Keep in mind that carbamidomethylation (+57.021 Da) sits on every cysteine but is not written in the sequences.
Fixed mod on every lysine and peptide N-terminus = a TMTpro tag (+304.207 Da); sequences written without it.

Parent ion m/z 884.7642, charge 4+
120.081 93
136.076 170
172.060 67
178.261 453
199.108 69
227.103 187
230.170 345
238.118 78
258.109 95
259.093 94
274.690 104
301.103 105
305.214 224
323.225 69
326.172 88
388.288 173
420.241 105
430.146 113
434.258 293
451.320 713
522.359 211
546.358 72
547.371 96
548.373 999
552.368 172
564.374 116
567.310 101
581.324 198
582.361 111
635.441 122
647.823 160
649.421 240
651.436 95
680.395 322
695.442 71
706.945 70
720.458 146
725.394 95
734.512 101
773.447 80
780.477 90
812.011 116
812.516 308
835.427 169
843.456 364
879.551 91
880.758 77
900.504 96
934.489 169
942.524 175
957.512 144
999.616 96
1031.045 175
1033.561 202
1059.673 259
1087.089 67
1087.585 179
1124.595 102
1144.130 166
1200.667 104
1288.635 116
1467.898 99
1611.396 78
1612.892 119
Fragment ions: 451.320 y1, 582.361 y2, 695.442 y3, 564.374 y4++, 706.945 y7++, 812.011 y9++, 434.258 b1, 581.324 b2, 1124.595 b7, 957.512 b11++, 120.081 F immonium, 305.214 tag ion
Ranking:
1. EFPGFLENQKDPLAVDKIMK | 90%
Mods: only the fixed ones | Chemical formula: C138[13C]28H267N29[15N]8O43S | Calculated mass: 3535.0266 Da | Precursor mass error: +0.3 ppm | Matched intensity: 21% | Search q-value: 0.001 | Taxon: Mus musculus | Measured neutral mass: 3535.028 Da | Stretches of unproven order: P3-E7, N8-D11, P12-L13, A14-D16

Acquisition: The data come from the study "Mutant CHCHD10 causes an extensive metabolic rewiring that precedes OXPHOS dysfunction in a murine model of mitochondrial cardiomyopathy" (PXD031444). Sample from Mus musculus. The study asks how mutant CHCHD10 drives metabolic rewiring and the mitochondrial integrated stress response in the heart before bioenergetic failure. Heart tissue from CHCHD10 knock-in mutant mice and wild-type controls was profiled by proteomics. Sample conditions: material: heart. Proteolytic enzyme: trypsin. Mass spectrometer Orbitrap Fusion Lumos, fragmentation HCD.